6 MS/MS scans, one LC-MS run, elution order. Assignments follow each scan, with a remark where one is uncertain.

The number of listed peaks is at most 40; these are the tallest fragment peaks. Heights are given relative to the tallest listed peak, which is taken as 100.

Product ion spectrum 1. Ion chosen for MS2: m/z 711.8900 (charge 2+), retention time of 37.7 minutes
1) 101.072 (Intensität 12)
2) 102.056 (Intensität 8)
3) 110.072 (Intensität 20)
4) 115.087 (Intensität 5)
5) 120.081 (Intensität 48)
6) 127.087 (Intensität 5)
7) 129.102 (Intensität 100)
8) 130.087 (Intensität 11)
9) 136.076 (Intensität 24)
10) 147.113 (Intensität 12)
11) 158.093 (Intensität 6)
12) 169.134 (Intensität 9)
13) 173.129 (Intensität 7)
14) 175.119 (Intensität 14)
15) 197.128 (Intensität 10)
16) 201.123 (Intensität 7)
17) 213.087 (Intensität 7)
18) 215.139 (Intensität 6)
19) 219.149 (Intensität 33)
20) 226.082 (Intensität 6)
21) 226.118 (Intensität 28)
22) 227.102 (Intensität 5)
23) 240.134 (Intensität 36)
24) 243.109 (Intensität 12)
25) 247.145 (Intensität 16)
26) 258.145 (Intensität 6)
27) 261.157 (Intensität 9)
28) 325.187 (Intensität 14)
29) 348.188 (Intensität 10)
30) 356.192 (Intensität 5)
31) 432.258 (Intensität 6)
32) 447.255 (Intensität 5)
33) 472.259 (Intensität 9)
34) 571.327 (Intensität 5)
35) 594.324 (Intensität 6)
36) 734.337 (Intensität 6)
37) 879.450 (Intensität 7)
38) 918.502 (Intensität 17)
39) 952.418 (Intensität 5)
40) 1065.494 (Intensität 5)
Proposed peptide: FVEKPQVFVSNK isolated at M+1
Certainty: fairly high, 90%
Other candidates: none
Calculated monoisotopic mass: 1420.7715 Da; Share of listed intensity explained: 57%; From protein: Mannose-1-phosphate guanylyltransferase catalytic subunit beta (GMPPB, Q9Y5P6); Organism: Homo sapiens
Peak annotations: 101.072 = imm(Q), 102.056 = imm(E), 120.081 = imm(F), 129.102 = y1-H2O, 130.087 = y1-NH3, 147.113 = y1, 219.149 = a2, 247.145 = b2, 261.157 = y2, 325.187 = int(PQV), 348.188 = y3, 356.192 = b6-H2O²⁺, 447.255 = y4, 472.259 = int(PQVF), 571.327 = int(PQVFV), 594.324 = y5, 918.502 = y8

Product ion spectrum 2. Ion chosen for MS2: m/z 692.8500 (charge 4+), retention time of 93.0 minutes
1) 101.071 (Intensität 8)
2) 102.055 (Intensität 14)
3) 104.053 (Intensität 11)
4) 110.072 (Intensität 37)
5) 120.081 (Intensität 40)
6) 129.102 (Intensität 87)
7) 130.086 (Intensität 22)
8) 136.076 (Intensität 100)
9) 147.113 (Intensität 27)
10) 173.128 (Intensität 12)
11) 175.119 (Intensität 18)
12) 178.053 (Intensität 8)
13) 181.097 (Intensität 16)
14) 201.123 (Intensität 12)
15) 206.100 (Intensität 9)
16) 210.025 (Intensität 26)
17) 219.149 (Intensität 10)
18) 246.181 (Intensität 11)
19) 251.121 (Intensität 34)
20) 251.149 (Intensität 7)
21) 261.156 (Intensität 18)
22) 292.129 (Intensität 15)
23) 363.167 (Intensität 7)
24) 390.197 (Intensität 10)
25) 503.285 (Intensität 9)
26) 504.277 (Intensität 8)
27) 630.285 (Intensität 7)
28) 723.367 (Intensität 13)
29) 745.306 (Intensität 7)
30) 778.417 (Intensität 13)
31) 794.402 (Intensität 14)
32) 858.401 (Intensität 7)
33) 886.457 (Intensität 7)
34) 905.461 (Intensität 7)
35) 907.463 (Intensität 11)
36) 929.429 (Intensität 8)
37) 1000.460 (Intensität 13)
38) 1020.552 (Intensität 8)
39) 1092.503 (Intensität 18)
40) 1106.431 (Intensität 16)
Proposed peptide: TKLLHQ[+0.9840]TGLSLYSTSHGFYEEEVK
Certainty: low, 50%
Other candidates: TKLLHQTGLSLYSTSHGFYEEEVK isolated at M+1 [very low, 10%]; something unlisted [low, 40%]
Peak annotations for the first candidate: 102.055 = imm(E), 110.072 = imm(H), 120.081 = imm(F), 129.102 = y1-H2O, 130.086 = y1-NH3, 136.076 = imm(Y), 147.113 = y1, 246.181 = y2, 1000.460 = y8

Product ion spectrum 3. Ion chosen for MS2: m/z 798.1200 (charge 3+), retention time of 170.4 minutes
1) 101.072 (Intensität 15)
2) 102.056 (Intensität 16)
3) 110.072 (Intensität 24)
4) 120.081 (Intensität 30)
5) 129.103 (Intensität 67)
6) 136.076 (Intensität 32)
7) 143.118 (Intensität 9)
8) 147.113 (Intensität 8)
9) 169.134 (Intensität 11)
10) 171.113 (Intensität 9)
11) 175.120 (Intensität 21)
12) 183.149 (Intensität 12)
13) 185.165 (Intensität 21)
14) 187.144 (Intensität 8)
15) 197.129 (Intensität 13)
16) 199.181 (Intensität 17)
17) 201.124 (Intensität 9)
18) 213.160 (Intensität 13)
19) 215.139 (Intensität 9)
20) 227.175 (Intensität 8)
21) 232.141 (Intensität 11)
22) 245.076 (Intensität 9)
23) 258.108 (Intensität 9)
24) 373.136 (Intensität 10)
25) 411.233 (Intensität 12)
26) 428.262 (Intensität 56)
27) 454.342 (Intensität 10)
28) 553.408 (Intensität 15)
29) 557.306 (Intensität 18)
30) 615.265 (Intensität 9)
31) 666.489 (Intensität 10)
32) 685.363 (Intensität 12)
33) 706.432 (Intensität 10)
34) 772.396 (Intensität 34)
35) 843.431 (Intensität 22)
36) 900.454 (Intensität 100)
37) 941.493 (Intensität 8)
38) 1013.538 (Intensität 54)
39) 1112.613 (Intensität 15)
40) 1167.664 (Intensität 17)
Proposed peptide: LIKVVIEDEQLVLGASQEPVGR
Certainty: high, 99%
Other candidates: none
Calculated monoisotopic mass: 2391.3373 Da; Share of listed intensity explained: 72%; From protein: Twinfilin-2 (TWF2, Q6IBS0); Organism: Homo sapiens
Peak annotations: 101.072 = imm(Q), 102.056 = imm(E), 143.118 = int(LG-CO), 169.134 = b3-H2O²⁺, 171.113 = int(LG), 175.120 = y1, 185.165 = int(VI-CO), 197.129 = int(PV), 199.181 = a2, 213.160 = int(VI), 227.175 = b2, 232.141 = y2, 245.076 = int(ED), 258.108 = int(EQ), 373.136 = int(DEQ), 411.233 = y4-NH3, 428.262 = y4, 454.342 = b4, 553.408 = b5, 557.306 = y5, 666.489 = b6, 685.363 = y6, 772.396 = y7, 843.431 = y8, 900.454 = y9, 1013.538 = y10, 1112.613 = y11, 1167.664 = b10

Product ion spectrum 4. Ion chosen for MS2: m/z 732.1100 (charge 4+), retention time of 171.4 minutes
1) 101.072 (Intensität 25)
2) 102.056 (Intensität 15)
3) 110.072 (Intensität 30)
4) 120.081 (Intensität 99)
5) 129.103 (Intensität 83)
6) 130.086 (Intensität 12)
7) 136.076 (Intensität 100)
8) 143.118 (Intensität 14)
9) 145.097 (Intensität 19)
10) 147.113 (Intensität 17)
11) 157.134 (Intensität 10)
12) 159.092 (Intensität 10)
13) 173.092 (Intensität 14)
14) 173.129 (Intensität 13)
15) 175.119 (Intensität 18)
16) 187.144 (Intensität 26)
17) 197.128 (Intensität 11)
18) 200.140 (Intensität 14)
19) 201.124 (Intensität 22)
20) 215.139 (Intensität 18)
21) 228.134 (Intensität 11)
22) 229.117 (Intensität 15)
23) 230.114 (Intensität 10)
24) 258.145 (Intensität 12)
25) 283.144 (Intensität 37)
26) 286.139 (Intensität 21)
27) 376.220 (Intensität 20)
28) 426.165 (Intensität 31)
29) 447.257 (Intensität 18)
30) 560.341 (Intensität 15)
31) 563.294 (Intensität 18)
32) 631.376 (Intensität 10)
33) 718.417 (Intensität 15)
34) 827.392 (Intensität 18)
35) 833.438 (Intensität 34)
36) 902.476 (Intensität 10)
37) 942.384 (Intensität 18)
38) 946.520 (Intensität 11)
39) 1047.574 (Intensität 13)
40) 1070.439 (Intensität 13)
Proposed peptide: YFDLGLPNRDQTDDQVTIDSALATQK isolated at M+1
Certainty: very low, 30%
Other candidates: YFDLGLPN[+0.9840]RDQTDDQVTIDSALATQK [very low, 30%]; YFDLGLPNRDQ[+0.9840]TDDQVTIDSALATQK [very low, 15%]; YFDLGLPNRDQTDDQ[+0.9840]VTIDSALATQK [very low, 15%]
From protein: Isocitrate dehydrogenase [NADP], mitochondrial (IDH2, P48735); Organism: Homo sapiens
Peak annotations for the first candidate: 101.072 = imm(Q), 120.081 = imm(F), 129.103 = y1-H2O, 130.086 = y1-NH3, 136.076 = imm(Y), 145.097 = int(AT-CO), 147.113 = y1, 173.092 = int(AT), 173.129 = int(VT-CO), 187.144 = int(TI-CO), 197.128 = int(TI-H2O), 200.140 = int(QV-CO), 201.124 = int(VT), 215.139 = int(TI), 228.134 = int(QV), 229.117 = int(DL), 230.114 = int(QT), 258.145 = y2-NH3, 283.144 = a2, 286.139 = int(DLG), 376.220 = y3, 426.165 = b3, 447.257 = y4, 560.341 = y5, 631.376 = y6, 718.417 = y7, 833.438 = y8, 946.520 = y9, 1047.574 = y10

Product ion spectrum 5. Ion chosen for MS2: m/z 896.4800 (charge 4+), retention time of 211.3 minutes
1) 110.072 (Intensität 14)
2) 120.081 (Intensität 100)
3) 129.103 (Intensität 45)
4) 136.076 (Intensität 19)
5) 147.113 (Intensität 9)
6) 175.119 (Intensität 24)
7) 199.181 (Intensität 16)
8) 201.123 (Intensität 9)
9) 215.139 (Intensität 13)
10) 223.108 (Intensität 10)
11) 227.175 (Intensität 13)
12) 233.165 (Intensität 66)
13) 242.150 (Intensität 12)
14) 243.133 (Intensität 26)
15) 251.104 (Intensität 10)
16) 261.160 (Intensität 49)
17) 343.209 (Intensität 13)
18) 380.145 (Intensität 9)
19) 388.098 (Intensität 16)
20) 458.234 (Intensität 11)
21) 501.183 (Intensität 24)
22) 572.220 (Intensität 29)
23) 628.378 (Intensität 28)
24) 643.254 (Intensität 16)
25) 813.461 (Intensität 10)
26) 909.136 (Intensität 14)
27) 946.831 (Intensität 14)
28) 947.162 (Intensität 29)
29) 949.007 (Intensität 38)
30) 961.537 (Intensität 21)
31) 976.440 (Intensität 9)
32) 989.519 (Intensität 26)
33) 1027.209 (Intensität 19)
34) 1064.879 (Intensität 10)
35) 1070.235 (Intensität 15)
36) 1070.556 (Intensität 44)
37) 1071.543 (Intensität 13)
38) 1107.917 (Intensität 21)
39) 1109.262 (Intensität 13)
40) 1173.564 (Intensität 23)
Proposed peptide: FLLELQISNNRLEDAGVRELC[+57.0215]QGLGQPGSVLR isolated at M+1
Certainty: fairly high, 85%
Other candidates: something unlisted [very low, 15%]
Calculated monoisotopic mass: 3580.8784 Da; Share of listed intensity explained: 59%; From protein: Ribonuclease inhibitor (RNH1, P13489); Organism: Homo sapiens
Peak annotations: 120.081 = imm(F), 175.119 = y1, 199.181 = int(LL-CO), 201.123 = int(IS), 215.139 = int(LE-CO), 227.175 = int(LL), 233.165 = a2, 242.150 = int(LQ), 243.133 = int(LE), 261.160 = b2, 628.378 = y6, 813.461 = y8, 909.136 = y25³⁺, 946.831 = y26³⁺, 947.162 = y26³⁺ iso1, 949.007 = y18²⁺, 989.519 = y27³⁺, 1027.209 = y28³⁺, 1107.917 = y30³⁺

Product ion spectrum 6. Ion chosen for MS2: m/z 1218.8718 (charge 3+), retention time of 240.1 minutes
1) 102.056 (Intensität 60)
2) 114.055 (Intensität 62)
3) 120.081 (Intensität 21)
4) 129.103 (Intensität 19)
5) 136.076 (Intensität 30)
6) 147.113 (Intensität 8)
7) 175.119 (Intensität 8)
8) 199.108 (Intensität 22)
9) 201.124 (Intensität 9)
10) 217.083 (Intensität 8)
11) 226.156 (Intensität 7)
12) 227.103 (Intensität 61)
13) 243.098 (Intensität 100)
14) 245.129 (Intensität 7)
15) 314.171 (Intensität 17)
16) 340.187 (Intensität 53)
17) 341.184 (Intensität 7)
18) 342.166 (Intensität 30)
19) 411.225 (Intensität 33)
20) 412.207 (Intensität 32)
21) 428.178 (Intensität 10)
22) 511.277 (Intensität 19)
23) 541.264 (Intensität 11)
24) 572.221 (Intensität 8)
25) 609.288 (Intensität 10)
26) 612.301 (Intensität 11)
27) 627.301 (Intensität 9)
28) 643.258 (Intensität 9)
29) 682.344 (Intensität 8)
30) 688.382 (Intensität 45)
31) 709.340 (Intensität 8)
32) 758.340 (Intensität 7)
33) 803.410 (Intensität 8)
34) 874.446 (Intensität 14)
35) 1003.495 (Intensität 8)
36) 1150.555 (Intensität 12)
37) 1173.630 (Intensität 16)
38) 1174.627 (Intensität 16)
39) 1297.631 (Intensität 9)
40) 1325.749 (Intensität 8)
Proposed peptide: [+42.0106]-AEVPELASEMMAYYSGNEDDLFFEADGPKQMK
Certainty: fairly high, 90%
Other candidates: none
Calculated monoisotopic mass: 3653.5888 Da; Share of listed intensity explained: 76%; From protein: Interleukin-1 beta (IL1B, P01584); Organism: Homo sapiens
Peak annotations: 102.056 = imm(E), 114.055 = b1, 120.081 = imm(F), 129.103 = y1-H2O, 136.076 = imm(Y), 147.113 = y1, 199.108 = int(PE-CO), 217.083 = int(SE), 226.156 = int(PK), 227.103 = int(PE), 243.098 = b2, 314.171 = a3, 340.187 = int(PEL), 342.166 = b3, 411.225 = int(PELA), 627.301 = int(PELASE), 688.382 = y6, 803.410 = y7, 874.446 = y8, 1003.495 = y9, 1150.555 = y10, 1297.631 = y11

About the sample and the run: Organism(s): Homo sapiens. Experimental condition: material: peripheral blood mononuclear cells; treatment: inflammatory stimulation; extract: cytoplasmic protein fraction; method: Q Exactive, shotgun LC-MS/MS. Proteins were cut into peptides with trypsin. Fragmented by HCD.